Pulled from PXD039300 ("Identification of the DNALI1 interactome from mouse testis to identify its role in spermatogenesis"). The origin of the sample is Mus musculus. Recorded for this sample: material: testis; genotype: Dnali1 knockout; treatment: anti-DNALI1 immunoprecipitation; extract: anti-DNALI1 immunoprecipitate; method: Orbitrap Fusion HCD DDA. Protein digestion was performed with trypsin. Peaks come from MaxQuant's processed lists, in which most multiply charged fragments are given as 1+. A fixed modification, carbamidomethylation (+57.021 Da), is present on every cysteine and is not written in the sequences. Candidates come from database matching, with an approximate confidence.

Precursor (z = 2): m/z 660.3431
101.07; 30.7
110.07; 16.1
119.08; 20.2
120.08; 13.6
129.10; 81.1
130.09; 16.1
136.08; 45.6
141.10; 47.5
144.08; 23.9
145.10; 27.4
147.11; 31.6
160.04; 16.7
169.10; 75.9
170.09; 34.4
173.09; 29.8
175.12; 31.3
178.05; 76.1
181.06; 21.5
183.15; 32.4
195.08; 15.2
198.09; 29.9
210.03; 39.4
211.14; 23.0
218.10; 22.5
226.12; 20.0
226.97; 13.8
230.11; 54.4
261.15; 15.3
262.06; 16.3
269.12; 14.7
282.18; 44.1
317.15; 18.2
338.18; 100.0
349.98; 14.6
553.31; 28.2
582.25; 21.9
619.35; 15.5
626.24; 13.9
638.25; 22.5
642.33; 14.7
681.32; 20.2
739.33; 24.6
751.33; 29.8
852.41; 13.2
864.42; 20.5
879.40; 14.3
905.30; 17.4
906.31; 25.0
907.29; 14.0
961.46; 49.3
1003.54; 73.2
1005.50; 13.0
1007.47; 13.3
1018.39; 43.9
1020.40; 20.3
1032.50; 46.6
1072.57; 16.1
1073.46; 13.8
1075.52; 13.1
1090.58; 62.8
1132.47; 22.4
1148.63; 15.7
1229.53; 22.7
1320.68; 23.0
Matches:
1. TQSPSSLSASLGGK | 0.75
Observed mass: 1318.672 Da
Fragment ions: 147.11 is y1; 261.15 is y3; 619.35 is y7; 1003.54 is y11; 1090.58 is y12; 230.11 is b2; 317.15 is b3; 129.10 is y1-H2O; 130.09 is y1-NH3; 1072.57 is y12-H2O; 101.07 is imm Q